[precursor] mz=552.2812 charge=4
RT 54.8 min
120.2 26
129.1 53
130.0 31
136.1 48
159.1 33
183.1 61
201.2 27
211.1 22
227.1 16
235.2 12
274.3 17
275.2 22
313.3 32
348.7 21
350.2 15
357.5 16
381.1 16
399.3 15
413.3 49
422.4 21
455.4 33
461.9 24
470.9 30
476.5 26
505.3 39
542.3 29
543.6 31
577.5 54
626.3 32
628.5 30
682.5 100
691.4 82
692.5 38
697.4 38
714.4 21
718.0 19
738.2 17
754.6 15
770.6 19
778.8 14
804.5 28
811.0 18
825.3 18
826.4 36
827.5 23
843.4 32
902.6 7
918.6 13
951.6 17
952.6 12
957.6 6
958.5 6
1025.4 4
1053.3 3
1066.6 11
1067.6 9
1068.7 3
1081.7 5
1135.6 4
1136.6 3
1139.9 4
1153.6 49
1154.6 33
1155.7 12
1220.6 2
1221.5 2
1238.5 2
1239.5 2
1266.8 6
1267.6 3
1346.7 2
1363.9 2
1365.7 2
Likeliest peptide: QFHETAEPISDFLSVTEKK [confident]
Calculated mass: 2205.0954 Da | Mass error: +0.1 ppm | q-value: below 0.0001 | Protein match: Microtubule-actin cross-linking factor 1, isoforms 6/7 (Macf1, Q69ZZ9) | Location: 1270-1288 | Protein's organism: Mus musculus | Precursor neutral mass: 2205.096 Da | Residues whose order the peaks leave open: Q1-H3, T5-A6, S14-V15, T16-E17
Peak annotations: 120.2 is imm F; 129.1 is y1-H2O; 275.2 is y2; 413.3 is b3; 422.4 is b7^2+; 455.4 is y12^3+; 470.9 is b8^2+; 476.5 is y8^2+; 505.3 is y4; 542.3 is b4; 577.5 is y10^2+; 626.3 is b5-NH3; 628.5 is b11^2+; 682.5 is y12^2+; 691.4 is y6; 692.5 is y6 13C; 714.4 is b6; 738.2 is y13-H2O^2+; 804.5 is y7; 825.3 is b7-H2O; 843.4 is b7; 951.6 is y8; 952.6 is y8 13C; 1066.6 is y9; 1067.6 is y9 13C; 1135.6 is y10-H2O; 1153.6 is y10; 1154.6 is y10 13C; 1238.5 is b11-NH3; 1239.5 is b11-NH3 13C; 1266.8 is y11; 1267.6 is y11 13C; 1363.9 is y12

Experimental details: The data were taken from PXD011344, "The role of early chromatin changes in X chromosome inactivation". Taxon: Mus musculus. Experimental condition: strain: TX1072 female embryonic stem cell line or derived clone; material: embryonic stem cell nuclear extract; extract: anti-FLAG immunoprecipitation, on-bead digest. The protease here was trypsin. Mass spectrometer Orbitrap Fusion, fragmentation HCD. Expect fragment mass errors of up to 0.5 m/z.